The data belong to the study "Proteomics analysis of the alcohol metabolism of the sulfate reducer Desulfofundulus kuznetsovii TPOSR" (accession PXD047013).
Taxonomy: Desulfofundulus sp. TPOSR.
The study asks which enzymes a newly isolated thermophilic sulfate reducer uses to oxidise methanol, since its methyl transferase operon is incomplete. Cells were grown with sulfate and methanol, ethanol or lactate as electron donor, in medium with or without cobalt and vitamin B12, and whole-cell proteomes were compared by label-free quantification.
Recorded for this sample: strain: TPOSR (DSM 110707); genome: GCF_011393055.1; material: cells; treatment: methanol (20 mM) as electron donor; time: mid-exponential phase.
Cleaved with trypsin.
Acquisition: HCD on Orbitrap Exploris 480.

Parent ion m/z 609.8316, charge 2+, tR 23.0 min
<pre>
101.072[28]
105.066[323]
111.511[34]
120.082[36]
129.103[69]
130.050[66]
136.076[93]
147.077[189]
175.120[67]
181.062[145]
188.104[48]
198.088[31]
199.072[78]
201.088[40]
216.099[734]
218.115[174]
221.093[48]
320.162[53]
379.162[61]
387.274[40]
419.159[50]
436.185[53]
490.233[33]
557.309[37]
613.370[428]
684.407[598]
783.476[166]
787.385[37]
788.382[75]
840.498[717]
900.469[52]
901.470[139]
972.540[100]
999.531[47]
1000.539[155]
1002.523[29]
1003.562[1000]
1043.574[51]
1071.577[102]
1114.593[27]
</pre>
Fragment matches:
- 175.120: y1
- 387.274: y3
- 613.370: y5
- 684.407: y6
- 783.476: y7
- 840.498: y8
- 1003.562: y9
- 216.099: b2
- 379.162: b3
- 436.185: b4
- 1114.593: y10-NH3
- 557.309: y10-H2O++
- 198.088: b2-H2O
- 199.072: b2-NH3
- 419.159: b4-NH3
- 188.104: a2
- 221.093: int. YG
- 320.162: int. YGV
- 101.072: immonium Q
- 136.076: immonium Y
Likeliest peptide: SQYGVAPELVR
Assignment confidence: 0.99
Chemical formula: C54H87N15O17
Calculated mass: 1217.6404 Da
Precursor mass error: +6.7 ppm
Intensity explained: 70%
Precursor neutral mass: 1217.649 Da
Stretches of unproven order: S1-Q2, P7-E8, L9-V10